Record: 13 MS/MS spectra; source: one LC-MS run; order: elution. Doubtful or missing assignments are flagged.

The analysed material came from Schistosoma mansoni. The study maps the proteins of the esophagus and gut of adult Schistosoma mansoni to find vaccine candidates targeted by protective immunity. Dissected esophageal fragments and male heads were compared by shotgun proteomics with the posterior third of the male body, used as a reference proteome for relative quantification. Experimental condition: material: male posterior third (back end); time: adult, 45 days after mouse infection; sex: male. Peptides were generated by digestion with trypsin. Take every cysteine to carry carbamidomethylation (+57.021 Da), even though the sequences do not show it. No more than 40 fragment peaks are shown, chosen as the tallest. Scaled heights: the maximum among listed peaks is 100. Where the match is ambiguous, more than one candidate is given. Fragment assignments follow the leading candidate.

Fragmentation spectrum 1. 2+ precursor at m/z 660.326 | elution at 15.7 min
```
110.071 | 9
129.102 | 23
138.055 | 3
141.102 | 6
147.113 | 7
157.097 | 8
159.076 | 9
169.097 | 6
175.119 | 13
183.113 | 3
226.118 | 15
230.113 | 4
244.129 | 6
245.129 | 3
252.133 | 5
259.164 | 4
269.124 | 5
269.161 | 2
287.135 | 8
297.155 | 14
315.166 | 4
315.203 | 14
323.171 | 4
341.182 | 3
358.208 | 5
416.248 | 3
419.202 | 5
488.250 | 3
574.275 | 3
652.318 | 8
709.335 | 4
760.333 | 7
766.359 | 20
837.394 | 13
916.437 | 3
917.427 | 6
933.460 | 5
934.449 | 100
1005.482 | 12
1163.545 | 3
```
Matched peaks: nothing assigned
Proposed peptide: no peptide assigned

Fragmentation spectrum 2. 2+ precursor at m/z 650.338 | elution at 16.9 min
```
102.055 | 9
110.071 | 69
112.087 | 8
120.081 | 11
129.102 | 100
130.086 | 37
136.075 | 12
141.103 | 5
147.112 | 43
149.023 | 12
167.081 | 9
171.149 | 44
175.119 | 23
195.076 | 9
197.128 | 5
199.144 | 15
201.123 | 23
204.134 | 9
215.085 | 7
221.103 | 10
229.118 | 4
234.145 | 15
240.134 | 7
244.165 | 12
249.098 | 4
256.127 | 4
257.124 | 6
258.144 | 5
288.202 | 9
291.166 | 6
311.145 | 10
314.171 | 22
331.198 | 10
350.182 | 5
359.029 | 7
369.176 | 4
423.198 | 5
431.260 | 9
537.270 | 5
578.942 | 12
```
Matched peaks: nothing assigned
Proposed peptide: none found

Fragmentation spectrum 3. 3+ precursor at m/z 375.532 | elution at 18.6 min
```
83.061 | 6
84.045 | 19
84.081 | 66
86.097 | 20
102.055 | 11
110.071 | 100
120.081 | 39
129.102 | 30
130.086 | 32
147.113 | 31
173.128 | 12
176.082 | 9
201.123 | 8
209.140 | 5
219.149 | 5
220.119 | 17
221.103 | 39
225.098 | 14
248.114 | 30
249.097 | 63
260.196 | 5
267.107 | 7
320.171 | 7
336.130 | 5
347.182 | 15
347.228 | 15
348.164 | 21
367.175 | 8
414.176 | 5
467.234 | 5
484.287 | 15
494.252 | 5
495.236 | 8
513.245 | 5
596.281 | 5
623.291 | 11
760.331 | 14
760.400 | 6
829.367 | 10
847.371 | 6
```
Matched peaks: nothing assigned
Proposed peptide: not identified

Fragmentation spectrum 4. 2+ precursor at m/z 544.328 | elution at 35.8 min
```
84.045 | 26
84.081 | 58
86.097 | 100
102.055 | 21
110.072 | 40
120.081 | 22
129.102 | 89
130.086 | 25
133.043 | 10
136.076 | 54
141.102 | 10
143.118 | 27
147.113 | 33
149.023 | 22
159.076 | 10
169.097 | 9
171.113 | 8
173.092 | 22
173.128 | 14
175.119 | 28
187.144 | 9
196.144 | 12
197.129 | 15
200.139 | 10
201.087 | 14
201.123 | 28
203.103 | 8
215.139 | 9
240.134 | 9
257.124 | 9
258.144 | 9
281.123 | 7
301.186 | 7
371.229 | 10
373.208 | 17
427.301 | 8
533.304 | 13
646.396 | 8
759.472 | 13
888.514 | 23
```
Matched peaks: 175.119 y1; 533.304 y5; 759.472 y7; 888.514 y8; 200.139 b2; 301.186 a3; 240.134 int GIS-H2O; 258.144 int GIS; 371.229 int KEL; 84.045 immonium E-H2O; 84.081 immonium K-NH3; 86.097 immonium L/I; 102.055 immonium E
Proposed peptide: AKELITGISR
Estimated probability: 85%
Competing matches: another sequence or form (15%)

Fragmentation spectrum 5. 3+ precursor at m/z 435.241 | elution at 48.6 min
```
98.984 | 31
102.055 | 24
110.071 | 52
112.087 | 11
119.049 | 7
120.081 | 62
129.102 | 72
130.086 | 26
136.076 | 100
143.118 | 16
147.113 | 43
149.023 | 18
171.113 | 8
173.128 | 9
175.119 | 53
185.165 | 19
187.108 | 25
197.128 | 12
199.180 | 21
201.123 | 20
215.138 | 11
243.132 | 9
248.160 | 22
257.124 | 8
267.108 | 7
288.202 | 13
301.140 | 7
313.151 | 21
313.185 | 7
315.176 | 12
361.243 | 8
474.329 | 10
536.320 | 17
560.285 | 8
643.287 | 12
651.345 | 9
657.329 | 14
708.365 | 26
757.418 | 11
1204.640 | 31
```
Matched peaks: 147.113 y1; 248.160 y2; 361.243 y3; 474.329 y4; 129.102 y1-H2O; 130.086 y1-NH3; 313.151 b3-H2O; 102.055 immonium E
Proposed peptide: SKDEQIELLTK
Estimated probability: 90%
Competing matches: none found

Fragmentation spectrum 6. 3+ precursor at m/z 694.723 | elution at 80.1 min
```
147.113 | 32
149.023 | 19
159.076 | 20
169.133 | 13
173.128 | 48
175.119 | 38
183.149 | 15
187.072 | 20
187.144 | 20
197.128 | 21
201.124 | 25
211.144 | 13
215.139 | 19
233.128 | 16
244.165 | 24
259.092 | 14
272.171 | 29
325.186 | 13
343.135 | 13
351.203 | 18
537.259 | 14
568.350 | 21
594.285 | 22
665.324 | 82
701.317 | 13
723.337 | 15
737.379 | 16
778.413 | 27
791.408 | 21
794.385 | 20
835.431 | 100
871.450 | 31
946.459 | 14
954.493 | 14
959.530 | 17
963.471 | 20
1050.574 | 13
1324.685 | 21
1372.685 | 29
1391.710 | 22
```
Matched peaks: nothing assigned
Proposed peptide: unassigned

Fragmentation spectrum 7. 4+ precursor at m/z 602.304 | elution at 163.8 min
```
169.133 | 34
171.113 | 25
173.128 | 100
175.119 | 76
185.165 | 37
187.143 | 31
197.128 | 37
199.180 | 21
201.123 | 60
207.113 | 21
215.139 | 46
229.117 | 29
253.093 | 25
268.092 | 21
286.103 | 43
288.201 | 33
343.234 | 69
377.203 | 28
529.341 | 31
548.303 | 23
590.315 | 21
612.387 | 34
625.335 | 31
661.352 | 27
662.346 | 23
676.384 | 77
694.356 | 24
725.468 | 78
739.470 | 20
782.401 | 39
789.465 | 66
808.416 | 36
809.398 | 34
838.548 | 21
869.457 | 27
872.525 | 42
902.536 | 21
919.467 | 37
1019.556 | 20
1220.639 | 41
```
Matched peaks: nothing assigned
Proposed peptide: none found

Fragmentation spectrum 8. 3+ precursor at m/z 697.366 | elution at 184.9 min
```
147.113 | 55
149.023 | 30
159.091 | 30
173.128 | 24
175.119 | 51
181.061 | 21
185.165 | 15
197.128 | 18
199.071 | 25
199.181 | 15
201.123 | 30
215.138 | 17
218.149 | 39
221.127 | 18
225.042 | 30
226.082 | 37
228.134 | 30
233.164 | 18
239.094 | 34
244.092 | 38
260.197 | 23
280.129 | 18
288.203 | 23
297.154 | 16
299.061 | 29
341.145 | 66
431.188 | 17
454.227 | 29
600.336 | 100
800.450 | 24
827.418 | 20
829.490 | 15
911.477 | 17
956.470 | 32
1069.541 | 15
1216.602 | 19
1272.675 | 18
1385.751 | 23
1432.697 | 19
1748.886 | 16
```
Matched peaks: nothing assigned
Proposed peptide: unidentified

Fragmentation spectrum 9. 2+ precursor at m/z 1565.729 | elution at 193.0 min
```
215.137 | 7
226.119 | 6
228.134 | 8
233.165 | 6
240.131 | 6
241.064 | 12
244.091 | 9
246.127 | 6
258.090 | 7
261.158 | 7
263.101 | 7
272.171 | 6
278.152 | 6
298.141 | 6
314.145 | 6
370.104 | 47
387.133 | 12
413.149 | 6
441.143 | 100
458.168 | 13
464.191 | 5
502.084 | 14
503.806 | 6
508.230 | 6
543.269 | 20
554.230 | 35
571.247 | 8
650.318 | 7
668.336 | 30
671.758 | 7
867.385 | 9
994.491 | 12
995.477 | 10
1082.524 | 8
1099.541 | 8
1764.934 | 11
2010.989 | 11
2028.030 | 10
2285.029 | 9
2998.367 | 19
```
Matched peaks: nothing assigned
Proposed peptide: unidentified

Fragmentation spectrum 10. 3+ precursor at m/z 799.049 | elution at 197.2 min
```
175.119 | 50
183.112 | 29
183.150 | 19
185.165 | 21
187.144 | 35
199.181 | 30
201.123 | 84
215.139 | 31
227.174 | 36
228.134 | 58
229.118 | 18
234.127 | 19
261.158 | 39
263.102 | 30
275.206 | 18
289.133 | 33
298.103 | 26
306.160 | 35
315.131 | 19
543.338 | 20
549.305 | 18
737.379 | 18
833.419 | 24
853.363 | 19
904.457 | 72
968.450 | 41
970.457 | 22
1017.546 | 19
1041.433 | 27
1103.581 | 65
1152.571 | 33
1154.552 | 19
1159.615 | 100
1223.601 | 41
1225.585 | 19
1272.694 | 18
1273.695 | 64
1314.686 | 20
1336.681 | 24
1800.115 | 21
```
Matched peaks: 275.206 y2; 737.379 y6; 968.450 y8; 1152.571 y10; 1223.601 y11; 1336.681 y12; 315.131 b3; 833.419 y7-CH4SO; 1272.694 y12-CH4SO; 298.103 b3-NH3; 1041.433 b9-H2O
Proposed peptide: QGELGDCWLLAAIACLSM[Oxidation]DKK
Estimated probability: 90%
Competing matches: none found

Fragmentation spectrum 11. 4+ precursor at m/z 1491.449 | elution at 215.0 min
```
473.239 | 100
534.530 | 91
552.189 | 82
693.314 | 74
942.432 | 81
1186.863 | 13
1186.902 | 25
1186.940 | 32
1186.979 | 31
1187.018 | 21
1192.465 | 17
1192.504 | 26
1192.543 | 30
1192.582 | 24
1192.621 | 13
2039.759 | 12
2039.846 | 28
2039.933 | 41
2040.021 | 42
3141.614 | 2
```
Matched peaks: nothing assigned
Proposed peptide: none found

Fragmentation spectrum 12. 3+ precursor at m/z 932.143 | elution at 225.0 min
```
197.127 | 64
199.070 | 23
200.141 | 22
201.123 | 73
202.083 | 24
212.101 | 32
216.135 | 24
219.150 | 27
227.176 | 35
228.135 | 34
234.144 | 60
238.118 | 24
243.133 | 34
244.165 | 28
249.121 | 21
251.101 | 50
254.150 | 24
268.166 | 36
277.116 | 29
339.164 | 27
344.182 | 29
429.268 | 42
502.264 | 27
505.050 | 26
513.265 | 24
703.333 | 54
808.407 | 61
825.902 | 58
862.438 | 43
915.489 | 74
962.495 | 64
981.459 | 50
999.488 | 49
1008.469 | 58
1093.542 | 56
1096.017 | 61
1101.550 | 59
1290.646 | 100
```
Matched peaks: nothing assigned
Proposed peptide: unassigned

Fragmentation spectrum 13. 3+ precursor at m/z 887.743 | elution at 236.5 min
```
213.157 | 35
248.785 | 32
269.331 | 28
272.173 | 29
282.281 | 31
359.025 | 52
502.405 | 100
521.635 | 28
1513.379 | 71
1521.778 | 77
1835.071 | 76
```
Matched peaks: nothing assigned
Proposed peptide: unidentified